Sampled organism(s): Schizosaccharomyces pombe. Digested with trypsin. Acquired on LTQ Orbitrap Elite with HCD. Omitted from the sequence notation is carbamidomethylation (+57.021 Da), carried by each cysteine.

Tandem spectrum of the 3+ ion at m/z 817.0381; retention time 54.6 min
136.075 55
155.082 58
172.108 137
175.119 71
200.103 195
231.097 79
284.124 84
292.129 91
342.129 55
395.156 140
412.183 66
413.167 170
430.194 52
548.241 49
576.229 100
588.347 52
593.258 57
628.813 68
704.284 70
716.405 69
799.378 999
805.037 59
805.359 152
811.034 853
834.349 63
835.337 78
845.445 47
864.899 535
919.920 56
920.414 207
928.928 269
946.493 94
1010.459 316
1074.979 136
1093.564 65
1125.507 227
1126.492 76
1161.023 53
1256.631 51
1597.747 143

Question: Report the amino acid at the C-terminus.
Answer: That is arginine (R).

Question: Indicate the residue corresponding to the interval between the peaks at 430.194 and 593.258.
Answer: The two peaks differ by 163.064; this matches tyrosine (Y), residue mass 163.063.

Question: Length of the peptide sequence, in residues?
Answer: Residue count: 20.

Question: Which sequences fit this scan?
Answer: QATEYQMPEDYFTEQGKLDR (confident, 99%)

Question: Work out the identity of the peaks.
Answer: y1 175.12, y5 588.35, y6 716.41, y7 845.45, y8 946.49, y9 1093.56, y10 1256.63, y10^2 628.81, y13 1597.75, y13^2 799.38, y14^2 864.90, y15^2 928.93, y16^2 1010.46, y17^2 1074.98, y18^2 1125.51, y19^2 1161.02, b2 200.10, b4 430.19, b5 593.26, y15-18^2 919.92, y15-17^2 920.41, b3-17 284.12, b4-18 412.18, b4-17 413.17, b5-17 576.23, b6-17 704.28, b7-18 834.35, b7-17 835.34, a2 172.11, precursor-18^3 811.03, int(TE) 231.10, int(YQ) 292.13, int(PED) 342.13, imm Y 136.08

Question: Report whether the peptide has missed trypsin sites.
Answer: Cleavage was missed after K17, for a total of 1.

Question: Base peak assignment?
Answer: Identity of m/z 799.378: y13^2 - the last 13 residues (PEDYFTEQGKLDR), charge 2+.